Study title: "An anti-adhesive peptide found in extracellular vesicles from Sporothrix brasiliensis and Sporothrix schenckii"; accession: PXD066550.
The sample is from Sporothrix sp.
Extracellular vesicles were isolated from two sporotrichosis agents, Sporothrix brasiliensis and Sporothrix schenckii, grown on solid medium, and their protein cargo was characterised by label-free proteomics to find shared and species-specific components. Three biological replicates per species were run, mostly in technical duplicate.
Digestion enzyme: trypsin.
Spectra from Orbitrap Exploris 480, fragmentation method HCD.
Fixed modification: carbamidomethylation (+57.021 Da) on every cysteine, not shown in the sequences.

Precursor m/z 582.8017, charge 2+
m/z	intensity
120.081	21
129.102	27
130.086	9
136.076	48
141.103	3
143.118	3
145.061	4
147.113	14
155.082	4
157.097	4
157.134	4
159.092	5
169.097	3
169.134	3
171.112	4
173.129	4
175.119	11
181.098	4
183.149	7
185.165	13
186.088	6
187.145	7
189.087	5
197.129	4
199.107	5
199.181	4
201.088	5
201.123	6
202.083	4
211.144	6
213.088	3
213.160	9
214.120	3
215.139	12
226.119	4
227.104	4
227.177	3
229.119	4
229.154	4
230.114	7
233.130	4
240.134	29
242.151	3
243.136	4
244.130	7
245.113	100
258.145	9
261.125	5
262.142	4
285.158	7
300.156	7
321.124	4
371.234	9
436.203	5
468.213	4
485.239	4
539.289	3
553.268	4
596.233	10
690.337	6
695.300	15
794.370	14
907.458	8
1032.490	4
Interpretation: [Carbamyl]-TLLVVCSSDK, probable
Modifications: carbamylation on the N-terminus | Elemental formula: C48H85N13O18S | Calculated monoisotopic mass: 1163.5856 Da | Mass error: +2.8 ppm | Intensity explained: 51% | Backbone bonds with an ion: 8 of 9 | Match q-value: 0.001 | From protein: ATP synthase subunit gamma (ATP3, A0ABP0CCM2) | Residues: 97-106 | Precursor neutral mass: 1163.589 Da
Peak labels: y1 147.11 | y2 262.14 | y4 436.20 | y5 596.23 | y6 695.30 | y7 794.37 | y8 907.46 | b1 145.06 | b2 258.15 | b3 371.23 | y1-18 129.10 | y1-17 130.09 | y2-18 244.13 | y2-17 245.11 | b2-18 240.13 | int(LV-28) 185.17 | int(LL-28) 199.18 | int(LV) 213.16 | int(LL) 227.18